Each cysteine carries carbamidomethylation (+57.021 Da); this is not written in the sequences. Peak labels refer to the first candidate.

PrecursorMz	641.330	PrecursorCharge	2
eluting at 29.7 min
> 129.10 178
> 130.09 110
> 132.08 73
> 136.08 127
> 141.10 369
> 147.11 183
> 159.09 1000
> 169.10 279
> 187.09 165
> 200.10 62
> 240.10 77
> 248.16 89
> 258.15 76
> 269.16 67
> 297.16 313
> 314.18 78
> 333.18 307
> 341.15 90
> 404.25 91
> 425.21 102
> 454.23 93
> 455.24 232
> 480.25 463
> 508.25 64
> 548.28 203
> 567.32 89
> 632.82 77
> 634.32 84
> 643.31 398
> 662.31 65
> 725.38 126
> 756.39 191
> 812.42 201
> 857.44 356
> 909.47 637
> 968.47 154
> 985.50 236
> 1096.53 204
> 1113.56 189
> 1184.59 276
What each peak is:
y4	480.25
y5	643.31
a2	141.10
y7	857.44
b3	297.16
y3	333.18
b2	169.10
y10	1184.59
y8	985.50
y9-NH3	1096.53
y9-H2O^2	548.28
y6	756.39
y9	1113.56
y1	147.11
y1-H2O	129.10
y8-NH3	968.47
Imm-Y	136.08
y1-NH3	130.09
b4	425.21
parent-NH3^2	632.82
y2-H2O	258.15
a3	269.16
b5-H2O	508.25
int AQ	200.10
First choice: PAQQTLYFGEK, almost certain, 99%
Modifications: none | Theoretical neutral mass: 1280.6401 Da | Protein: Cell adhesion molecule 3 (CADM3, Q8N126) | Residues: 65-75 | Protein's organism: Homo sapiens | Neutral mass: 1280.645 Da | Peptide ends: one end was not made by the enzyme

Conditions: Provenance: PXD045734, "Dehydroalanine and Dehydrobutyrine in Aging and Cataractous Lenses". The origin of the sample is Homo sapiens. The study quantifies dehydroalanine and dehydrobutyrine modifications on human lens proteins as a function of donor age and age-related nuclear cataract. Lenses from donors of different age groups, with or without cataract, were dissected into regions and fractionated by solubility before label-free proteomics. Recorded for this sample: material: lens fiber cells; extract: urea-insoluble fraction. Peptides were generated by digestion with trypsin. The measurements used Q Exactive as the mass spectrometer and HCD for fragmentation.